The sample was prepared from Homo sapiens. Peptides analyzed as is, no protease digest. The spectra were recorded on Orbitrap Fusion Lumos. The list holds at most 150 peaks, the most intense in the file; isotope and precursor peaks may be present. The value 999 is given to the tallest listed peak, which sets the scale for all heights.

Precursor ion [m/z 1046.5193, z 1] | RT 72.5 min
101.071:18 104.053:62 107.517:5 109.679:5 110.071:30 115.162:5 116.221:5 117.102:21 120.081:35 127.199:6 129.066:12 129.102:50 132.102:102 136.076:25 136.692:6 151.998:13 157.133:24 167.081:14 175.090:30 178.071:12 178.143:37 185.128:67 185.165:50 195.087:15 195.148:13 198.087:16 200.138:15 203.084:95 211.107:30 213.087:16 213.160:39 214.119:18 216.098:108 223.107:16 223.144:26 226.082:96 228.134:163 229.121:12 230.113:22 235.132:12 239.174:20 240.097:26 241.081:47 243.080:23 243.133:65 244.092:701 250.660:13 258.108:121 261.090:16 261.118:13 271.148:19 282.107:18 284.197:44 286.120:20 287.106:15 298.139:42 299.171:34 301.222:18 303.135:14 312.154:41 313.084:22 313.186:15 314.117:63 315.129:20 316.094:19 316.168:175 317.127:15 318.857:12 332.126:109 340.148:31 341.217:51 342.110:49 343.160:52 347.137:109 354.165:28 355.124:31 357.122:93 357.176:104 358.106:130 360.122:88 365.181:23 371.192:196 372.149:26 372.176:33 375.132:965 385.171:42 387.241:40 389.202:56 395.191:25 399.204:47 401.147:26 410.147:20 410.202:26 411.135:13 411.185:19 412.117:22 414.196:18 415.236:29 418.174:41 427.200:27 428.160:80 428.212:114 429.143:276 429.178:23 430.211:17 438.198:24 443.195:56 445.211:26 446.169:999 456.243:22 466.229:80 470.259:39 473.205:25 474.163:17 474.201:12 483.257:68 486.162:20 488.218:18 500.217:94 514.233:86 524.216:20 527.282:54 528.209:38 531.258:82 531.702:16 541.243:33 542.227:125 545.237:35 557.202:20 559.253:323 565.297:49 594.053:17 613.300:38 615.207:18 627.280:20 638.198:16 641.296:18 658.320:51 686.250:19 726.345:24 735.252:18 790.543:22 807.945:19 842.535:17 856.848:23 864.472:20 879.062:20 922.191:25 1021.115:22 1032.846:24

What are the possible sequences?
{"NEMALVQEL": "98%"}

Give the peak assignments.
132.102,y1
389.202,y3
244.092,b2
375.132,b3
446.169,b4
559.253,b5
658.320,b6
243.133,y2-18
371.192,y3-18
470.259,y4-18
428.160,b4-18
429.143,b4-17
541.243,b5-18
542.227,b5-17
641.296,b6-17
216.098,a2
347.137,a3
418.174,a4
531.258,a5
157.133,int AL-28
175.090,int MA-28
185.128,int AL
185.165,int LV-28
200.138,int VQ-28
203.084,int MA
213.160,int LV
228.134,int VQ
230.113,int QE-28
240.097,int QE-18
243.080,int EM-18
258.108,int QE
261.090,int EM
284.197,int ALV
314.117,int EMA-18
316.168,int MAL
332.126,int EMA
341.217,int LVQ
357.176,int VQE
415.236,int MALV
445.211,int EMAL
101.071,imm. Q
104.053,imm. M

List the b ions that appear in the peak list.
b2, b3, b4, b5 and b6.